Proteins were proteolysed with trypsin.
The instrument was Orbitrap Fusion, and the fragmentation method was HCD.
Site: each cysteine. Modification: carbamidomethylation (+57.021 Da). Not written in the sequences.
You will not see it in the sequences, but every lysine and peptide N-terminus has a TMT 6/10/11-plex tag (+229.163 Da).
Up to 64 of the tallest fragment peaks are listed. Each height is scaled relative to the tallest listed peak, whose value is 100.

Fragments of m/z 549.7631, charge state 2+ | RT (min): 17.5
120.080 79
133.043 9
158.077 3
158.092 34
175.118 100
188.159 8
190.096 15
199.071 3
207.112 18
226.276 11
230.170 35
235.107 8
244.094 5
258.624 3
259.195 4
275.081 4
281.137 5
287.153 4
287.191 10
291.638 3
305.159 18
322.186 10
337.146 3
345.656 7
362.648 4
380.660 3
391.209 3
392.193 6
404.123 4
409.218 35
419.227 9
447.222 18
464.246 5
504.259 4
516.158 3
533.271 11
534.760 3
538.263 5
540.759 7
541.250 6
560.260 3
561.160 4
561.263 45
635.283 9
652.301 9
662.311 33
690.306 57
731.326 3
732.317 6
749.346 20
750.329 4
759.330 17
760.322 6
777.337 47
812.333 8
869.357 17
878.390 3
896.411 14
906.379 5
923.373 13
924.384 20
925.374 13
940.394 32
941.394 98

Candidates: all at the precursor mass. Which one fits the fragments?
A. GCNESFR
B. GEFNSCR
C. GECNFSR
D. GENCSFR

It's A: GCNESFR.

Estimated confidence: very strong, 99%
Assigned peaks:
* 175.118 = y(1)
* 322.186 = y(2)
* 409.218 = y(3)
* 538.263 = y(4)
* 652.301 = y(5)
* 812.333 = y(6)
* 287.191 = b(1)
* 447.222 = b(2)
* 561.263 = b(3)
* 690.306 = b(4)
* 777.337 = b(5)
* 158.092 = y(1)-NH3
* 305.159 = y(2)-NH3
* 391.209 = y(3)-H2O
* 392.193 = y(3)-NH3
* 635.283 = y(5)-NH3
* 759.330 = b(5)-H2O
* 259.195 = a(1)
* 419.227 = a(2)
* 533.271 = a(3)
* 662.311 = a(4)
* 749.346 = a(5)
* 540.759 = p-H2O++
* 541.250 = p-NH3++
* 207.112 = int. SF-CO
* 235.107 = int. SF
* 244.094 = int. NE
* 275.081 = int. CN
* 404.123 = int. CNE
* 120.080 = immonium F
* 133.043 = immonium C(cam)
* 230.170 = tag ion